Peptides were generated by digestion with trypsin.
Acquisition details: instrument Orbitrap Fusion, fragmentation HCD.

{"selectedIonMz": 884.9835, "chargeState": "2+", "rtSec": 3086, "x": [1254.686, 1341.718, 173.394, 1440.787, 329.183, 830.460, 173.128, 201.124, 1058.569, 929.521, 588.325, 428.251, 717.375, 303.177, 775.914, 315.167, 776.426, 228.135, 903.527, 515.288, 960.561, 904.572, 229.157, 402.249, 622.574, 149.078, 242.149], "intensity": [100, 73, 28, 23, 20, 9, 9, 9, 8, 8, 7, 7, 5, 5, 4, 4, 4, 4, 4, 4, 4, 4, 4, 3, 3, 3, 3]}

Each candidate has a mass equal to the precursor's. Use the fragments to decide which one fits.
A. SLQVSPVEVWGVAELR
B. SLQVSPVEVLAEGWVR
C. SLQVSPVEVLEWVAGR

The answer is SLQVSPVEVLEWVAGR, option C. Matched b and y ion counts: 10 for A, 11 for B and 14 for C.

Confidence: 0.99
Labelled peaks: 1254.686: y11, 1341.718: y12, 1440.787: y13, 329.183: b3, 830.460: y7, 173.128: a2, 201.124: b2, 1058.569: y9, 929.521: y8, 588.325: y5, 428.251: b4, 717.375: y6, 303.177: y3, 775.914: y14-H2O^2, 315.167: internal QVS, 228.135: internal QV, 515.288: b5, 402.249: y4, 242.149: internal LQ